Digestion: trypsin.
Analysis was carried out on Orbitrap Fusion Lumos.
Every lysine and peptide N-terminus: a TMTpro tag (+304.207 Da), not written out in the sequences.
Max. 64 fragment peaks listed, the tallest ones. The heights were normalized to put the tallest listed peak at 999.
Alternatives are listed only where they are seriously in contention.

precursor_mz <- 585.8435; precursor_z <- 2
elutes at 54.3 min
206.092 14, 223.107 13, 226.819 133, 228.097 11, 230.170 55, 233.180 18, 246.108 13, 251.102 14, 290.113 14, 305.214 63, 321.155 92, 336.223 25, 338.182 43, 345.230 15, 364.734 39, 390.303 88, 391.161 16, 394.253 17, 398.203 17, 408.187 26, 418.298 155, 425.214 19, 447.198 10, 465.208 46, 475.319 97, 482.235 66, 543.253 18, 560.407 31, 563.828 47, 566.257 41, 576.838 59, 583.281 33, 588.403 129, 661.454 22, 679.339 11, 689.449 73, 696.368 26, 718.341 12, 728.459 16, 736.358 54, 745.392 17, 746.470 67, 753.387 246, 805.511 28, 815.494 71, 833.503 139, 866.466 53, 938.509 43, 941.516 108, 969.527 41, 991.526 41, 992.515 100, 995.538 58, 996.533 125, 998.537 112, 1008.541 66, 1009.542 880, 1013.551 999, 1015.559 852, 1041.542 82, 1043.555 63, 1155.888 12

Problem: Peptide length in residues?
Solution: Number of residues: 8.

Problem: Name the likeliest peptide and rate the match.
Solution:
  IGLTGSYR (99%)

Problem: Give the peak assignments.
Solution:
228.10 int TGS-H2O
246.11 int TGS
305.21 cleaved tag
321.16 y2-NH3
338.18 y2
390.30 a1
408.19 y3-NH3
418.30 b1
425.21 y3
465.21 y4-NH3
475.32 b2
482.24 y4
560.41 a3
566.26 y5-NH3
576.84 parent-H2O^2+
583.28 y5
588.40 b3
661.45 a4
679.34 y6-NH3
689.45 b4
696.37 y6
728.46 b5-H2O
736.36 y7-NH3
746.47 b5
753.39 y7
805.51 a6
815.49 b6-H2O
833.50 b6

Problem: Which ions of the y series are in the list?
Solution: y2, y3, y4, y5, y6 and y7.

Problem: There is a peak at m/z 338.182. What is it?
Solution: The peak at m/z 338.182 is assigned to y2, which represents the last 2 residues (YR), charge 1+.

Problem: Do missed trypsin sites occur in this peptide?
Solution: It has none.